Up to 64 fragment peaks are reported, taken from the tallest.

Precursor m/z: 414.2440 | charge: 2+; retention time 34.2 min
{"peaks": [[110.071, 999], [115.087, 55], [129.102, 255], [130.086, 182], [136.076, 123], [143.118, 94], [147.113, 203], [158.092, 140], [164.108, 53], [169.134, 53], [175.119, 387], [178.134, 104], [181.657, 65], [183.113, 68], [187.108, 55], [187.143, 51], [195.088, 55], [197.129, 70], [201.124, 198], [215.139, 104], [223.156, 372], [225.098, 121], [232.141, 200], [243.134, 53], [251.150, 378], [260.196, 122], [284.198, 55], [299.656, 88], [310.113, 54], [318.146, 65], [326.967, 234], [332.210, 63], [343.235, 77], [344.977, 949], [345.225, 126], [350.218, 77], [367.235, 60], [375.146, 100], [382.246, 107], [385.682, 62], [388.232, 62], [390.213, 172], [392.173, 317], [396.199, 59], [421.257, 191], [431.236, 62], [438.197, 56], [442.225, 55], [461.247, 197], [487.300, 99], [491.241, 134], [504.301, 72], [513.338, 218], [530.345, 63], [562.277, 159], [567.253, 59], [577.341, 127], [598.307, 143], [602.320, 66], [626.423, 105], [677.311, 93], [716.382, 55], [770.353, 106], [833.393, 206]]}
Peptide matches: {"HLVAM[+15.9949]IK": "99%"}
Calculated mass: 826.4735 Da | Precursor mass error: -0.1 ppm | Intensity explained: 40% | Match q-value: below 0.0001 | Protein's organism: Mycobacterium tuberculosis | Measured neutral mass: 826.473 Da
Fragment matches: y1 (147.113); y2 (260.196); y5 (577.341); b2 (251.150); b3 (350.218); b4 (421.257); y1-H2O (129.102); y1-NH3 (130.086); y3-CH4SO (343.235); y4-NH3 (461.247); y5-CH4SO (513.338); y6-CH4SO (626.423); b3-H2O (332.210); a2 (223.156); precursor-CH4SO 2+ (382.246); int. LVA (284.198); int. VAM[+15.9949] (318.146); int. LVAM[+15.9949] (431.236); Imm-H (110.071)
Apparently also in the isolation window: LASHGVDAVC[+57.0215]GR [z=3] - y1 (175.119); y2 (232.141); y3 (392.173); y4 (491.241); y5 (562.277); y8 (833.393)

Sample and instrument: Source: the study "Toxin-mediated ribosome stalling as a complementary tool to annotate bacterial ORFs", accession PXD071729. Species sampled: Mycobacterium tuberculosis H37Rv. The digest was prepared with trypsin. MS/MS acquired on Orbitrap Eclipse.